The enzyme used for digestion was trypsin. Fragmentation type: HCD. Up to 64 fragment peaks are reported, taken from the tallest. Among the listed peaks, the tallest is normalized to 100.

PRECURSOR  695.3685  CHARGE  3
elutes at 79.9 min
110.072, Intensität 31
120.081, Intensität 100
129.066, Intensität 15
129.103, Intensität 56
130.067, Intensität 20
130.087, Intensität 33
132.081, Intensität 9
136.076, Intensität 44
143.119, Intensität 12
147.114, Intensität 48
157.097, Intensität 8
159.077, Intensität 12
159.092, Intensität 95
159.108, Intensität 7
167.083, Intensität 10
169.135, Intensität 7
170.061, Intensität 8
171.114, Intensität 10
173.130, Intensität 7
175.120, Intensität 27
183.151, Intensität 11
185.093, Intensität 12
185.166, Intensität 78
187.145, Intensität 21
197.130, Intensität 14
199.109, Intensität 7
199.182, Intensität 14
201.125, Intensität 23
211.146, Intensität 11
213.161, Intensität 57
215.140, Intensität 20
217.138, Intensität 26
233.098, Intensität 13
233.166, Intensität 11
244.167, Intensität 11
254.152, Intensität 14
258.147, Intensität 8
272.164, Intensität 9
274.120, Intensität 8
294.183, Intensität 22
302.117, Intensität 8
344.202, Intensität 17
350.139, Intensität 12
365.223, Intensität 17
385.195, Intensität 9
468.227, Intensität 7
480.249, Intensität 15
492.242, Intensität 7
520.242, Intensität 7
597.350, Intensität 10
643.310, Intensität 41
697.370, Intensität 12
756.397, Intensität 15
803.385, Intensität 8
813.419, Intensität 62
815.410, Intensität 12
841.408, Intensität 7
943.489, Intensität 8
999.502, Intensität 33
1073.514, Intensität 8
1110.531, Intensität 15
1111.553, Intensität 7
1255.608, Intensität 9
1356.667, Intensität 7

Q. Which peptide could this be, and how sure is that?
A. IVMIGTLTGAQWGIYDAFK (prob. 99%)

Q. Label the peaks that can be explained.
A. 147.114 [y(1)] | 294.183 [y(2)] | 365.223 [y(3)] | 480.249 [y(4)] | 643.310 [y(5)] | 756.397 [y(6)] | 813.419 [y(7)] | 999.502 [y(8)] | 1255.608 [y(11)] | 1356.667 [y(12)] | 213.161 [b(2)] | 344.202 [b(3)] | 129.103 [y(1)-18] | 130.087 [y(1)-17] | 1110.531 [y(9)-17] | 597.350 [b(6)-18] | 185.166 [a(2)] | 129.066 [internal-GA] | 143.119 [internal-IG-28] | 159.077 [internal-GT] | 171.114 [internal-IG] | 187.145 [internal-TL-28] | 197.130 [internal-TL-18] | 215.140 [internal-TL] | 254.152 [internal-IGT-18] | 272.164 [internal-IGT] | 350.139 [internal-YDA] | 120.081 [Imm-F] | 136.076 [Imm-Y] | 159.092 [Imm-W]

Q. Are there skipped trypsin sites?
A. No.

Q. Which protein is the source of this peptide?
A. Mitochondrial phosphate transporter (LOC123128568, A0A3B6NUV0), residues 335 to 353 (shared; other genes: 6).

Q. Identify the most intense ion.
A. Ion Imm-F is the peak at m/z 120.081: the immonium ion of phenylalanine.